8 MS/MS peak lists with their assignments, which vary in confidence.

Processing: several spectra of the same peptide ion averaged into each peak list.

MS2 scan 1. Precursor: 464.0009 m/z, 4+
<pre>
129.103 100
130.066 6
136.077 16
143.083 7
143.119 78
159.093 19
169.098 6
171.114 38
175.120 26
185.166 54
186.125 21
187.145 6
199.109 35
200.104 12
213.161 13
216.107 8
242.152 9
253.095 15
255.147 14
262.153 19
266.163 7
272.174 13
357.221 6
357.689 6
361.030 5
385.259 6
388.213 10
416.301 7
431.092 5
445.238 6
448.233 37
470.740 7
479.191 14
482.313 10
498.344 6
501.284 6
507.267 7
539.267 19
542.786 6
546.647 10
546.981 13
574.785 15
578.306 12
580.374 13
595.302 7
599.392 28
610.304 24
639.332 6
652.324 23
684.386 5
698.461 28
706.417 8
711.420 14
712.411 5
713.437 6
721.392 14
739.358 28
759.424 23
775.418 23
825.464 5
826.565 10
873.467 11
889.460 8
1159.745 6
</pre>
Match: GKPEPLKHNLSGFWSR [0.99]
From protein: Toxin YoeB (yoeB, P69348)
Fragment assignments:
448.233,y3
739.358,y6
175.120,y1
652.324,y5
186.125,b2
262.153,y2
159.093,immonium W
721.392,y12^2+
216.107,y3-17^2+
595.302,y4
169.098,b2-17
501.284,b9^2+

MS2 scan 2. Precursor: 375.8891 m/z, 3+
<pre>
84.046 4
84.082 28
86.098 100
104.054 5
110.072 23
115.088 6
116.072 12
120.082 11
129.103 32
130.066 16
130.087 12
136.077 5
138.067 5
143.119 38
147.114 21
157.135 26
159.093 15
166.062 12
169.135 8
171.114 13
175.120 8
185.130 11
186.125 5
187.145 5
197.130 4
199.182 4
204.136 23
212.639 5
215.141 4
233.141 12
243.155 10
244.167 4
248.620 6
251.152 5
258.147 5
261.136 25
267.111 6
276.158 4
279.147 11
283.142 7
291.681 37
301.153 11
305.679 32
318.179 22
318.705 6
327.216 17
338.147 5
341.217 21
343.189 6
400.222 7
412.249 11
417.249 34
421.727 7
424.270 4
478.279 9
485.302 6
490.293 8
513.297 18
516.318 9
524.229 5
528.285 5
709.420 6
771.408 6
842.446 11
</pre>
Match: GLRWPVVNGK [0.99]
From protein: Periplasmic nitrate reductase (napA, P33937)
Fragment assignments:
86.098,immonium L/I
143.119,a2
417.249,y4
305.679,b5^2+
129.103,y1-18
84.082,immonium K-17
204.136,y2
318.179,y3
147.114,y1
513.297,b4
327.216,b3
159.093,immonium W
171.114,b2
130.087,y1-17
301.153,y3-17
516.318,y5
478.279,y8^2+
169.135,internal PV-28
343.189,internal RW
709.420,b6
485.302,a4
186.125,y2-18
197.130,internal PV

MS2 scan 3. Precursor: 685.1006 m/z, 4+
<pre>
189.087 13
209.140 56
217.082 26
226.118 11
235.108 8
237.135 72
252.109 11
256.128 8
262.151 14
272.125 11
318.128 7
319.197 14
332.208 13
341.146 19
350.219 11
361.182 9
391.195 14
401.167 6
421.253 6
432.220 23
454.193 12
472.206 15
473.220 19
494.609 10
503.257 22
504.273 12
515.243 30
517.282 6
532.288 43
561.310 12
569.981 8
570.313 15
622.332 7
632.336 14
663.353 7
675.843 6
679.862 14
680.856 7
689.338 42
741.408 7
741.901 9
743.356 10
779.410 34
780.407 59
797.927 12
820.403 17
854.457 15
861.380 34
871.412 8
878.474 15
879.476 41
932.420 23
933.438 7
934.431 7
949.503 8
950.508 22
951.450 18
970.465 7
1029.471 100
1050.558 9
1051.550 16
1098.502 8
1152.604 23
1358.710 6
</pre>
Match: HVLASNKLEHTLHN[Deamidated]LPAGDWAAGER [0.65]; or HVLASN[Deamidated]KLEHTLHNLPAGDWAAGER [0.25]
Too few site-determining ions to place the modification firmly.
From protein: Hydroxypyruvate isomerase (hyi, P30147)
Fragment assignments (first sequence):
1029.471,y10
237.135,b2
209.140,a2
689.338,y6
861.380,y8
515.243,y10^2+
932.420,y9
432.220,y4
503.257,y5
341.146,internal PAGD
570.313,b15^3+
332.208,b3-18
226.118,internal PAG
350.219,b3
361.182,y3
934.431,y9 13C2
933.438,y9 13C
622.332,b6
421.253,b4

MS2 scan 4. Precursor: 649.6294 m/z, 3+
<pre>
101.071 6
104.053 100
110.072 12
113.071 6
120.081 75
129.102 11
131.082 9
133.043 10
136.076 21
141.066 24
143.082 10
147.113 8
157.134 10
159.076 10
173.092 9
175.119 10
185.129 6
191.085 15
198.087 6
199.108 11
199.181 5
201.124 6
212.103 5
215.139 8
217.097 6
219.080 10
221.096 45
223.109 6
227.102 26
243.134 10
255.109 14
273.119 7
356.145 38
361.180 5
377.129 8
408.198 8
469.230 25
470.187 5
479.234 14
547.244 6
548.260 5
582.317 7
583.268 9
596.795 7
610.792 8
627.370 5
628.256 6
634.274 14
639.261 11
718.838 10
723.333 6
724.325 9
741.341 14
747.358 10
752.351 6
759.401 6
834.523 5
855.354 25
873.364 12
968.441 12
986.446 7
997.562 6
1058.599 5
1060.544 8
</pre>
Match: GTNPEELIGAAHAAC[Carbamidomethyl]FSMA [0.90]
From protein: Peroxiredoxin OsmC (osmC, P0C0L2)
Fragment assignments:
104.053,immonium M
120.081,immonium F
221.096,y2
356.145,internal PEE
227.102,internal PE
469.230,internal PEEL
141.066,b2-18
191.085,internal SM-28
741.341,b7
255.109,b3-18
110.072,immonium H
199.108,internal PE-28
219.080,internal SM
243.134,internal EL
159.076,b2
143.082,internal AA
133.043,immonium C(cam)
131.082,a2
215.139,internal EL-28
582.317,internal PEELI
273.119,b3
628.256,b6
723.333,b7-18
212.103,internal NP
470.187,internal NPEE

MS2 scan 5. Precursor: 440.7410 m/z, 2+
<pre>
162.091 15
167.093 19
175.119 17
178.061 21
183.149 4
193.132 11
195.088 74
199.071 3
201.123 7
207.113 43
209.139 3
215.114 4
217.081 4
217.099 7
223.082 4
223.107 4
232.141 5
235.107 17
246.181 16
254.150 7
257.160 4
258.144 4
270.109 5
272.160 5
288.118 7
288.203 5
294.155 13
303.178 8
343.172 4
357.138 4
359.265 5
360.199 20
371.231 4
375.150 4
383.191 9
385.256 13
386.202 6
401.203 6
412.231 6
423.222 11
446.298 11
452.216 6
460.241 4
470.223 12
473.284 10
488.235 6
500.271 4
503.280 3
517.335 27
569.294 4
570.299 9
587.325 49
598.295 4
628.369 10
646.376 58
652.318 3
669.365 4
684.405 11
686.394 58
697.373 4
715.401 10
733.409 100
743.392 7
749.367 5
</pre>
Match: GHVNLGAGR [0.99]
From protein: 2,3-bisphosphoglycerate-independent phosphoglycerate mutase (gpmI, P37689)
Fragment assignments:
195.088,b2
686.394,y7
587.325,y6
360.199,y4
167.093,a2
175.119,y1
294.155,b3
473.284,y5
570.299,y6-17
303.178,y3
412.231,y8^2+
232.141,y2
215.114,y2-17
343.172,y4-17
669.365,y7-17

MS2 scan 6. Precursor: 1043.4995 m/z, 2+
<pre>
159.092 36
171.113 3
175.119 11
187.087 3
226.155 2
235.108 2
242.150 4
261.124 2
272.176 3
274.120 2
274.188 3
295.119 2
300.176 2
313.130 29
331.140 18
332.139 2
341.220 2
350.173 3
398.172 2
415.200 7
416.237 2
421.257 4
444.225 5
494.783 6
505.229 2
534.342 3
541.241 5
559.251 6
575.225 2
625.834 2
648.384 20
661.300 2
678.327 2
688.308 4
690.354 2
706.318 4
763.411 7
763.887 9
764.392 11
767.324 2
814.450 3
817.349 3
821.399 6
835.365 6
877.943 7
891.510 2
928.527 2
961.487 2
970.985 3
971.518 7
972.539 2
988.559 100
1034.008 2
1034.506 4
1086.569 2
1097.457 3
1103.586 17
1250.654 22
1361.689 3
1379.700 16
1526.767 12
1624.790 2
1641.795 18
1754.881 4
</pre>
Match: GSWLDFEFDPKDN[Deamidated]LFVR [0.99]
From protein: DNA-directed RNA polymerase subunit beta (rpoB, P0A8V2)
Fragment assignments:
159.092,immonium W
313.130,b3-18
331.140,b3
175.119,y1
764.392,y6
415.200,internal WLD
559.251,b5
835.365,b7
541.241,b5-18
444.225,b4
421.257,y3
688.308,b6-18
706.318,b6
1034.506,parent-18^2+
1097.457,b9
817.349,b7-18
274.188,y2
534.342,y4
1086.569,y9-18
505.229,internal LDFE
678.327,a6
332.139,b3 13C

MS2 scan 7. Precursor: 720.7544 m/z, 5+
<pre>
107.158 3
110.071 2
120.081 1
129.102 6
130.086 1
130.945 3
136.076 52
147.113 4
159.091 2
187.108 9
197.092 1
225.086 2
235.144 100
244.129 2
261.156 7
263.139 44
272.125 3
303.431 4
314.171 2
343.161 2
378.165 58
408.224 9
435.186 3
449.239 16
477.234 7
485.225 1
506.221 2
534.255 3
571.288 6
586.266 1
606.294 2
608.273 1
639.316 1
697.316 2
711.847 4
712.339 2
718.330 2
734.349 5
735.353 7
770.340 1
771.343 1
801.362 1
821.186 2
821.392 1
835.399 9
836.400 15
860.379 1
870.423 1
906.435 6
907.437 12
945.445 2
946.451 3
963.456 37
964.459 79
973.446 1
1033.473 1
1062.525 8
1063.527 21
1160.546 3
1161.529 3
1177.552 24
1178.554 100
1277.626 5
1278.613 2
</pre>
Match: GYVLSKGKDIEGIDDEDLVNYVDVGATYYFNK [0.90]
Fragment assignments:
378.165,internal YVD
136.076,immonium Y
963.456,y8
1177.552,y10
835.399,y6
408.224,y3
1062.525,y9
261.156,y2
477.234,internal YVDV
571.288,y4
906.435,y7
129.102,y1-18
734.349,y5
147.113,y1
272.125,internal DVG
343.161,internal DVGA
314.171,internal VDV
945.445,y8-18
244.129,y2-17
120.081,immonium F
130.086,y1-17

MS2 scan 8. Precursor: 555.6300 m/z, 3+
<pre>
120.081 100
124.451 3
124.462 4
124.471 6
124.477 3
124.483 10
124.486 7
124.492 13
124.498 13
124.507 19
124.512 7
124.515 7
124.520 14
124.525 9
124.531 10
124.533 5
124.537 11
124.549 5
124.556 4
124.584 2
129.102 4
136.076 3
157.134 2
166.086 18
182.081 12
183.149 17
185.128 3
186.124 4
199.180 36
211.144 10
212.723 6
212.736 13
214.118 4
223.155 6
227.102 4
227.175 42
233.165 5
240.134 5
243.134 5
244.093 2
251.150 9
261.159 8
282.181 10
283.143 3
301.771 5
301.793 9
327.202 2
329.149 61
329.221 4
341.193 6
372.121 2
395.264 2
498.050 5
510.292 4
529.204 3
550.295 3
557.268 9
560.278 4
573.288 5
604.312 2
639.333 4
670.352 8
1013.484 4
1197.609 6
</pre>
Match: HLDALLSSGHNVVGVF [0.85]; or GSLPIALDEVITDGHK [0.05]
Different peptides fit this precursor.
From protein: Methionyl-tRNA formyltransferase (fmt, P23882)
Fragment assignments (first sequence):
120.081,immonium F
166.086,y1
251.150,b2
223.155,a2
573.288,b11^2+
1013.484,b10-18
550.295,b5

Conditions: The sample material stems from Escherichia coli. Fragmentation was done with HCD.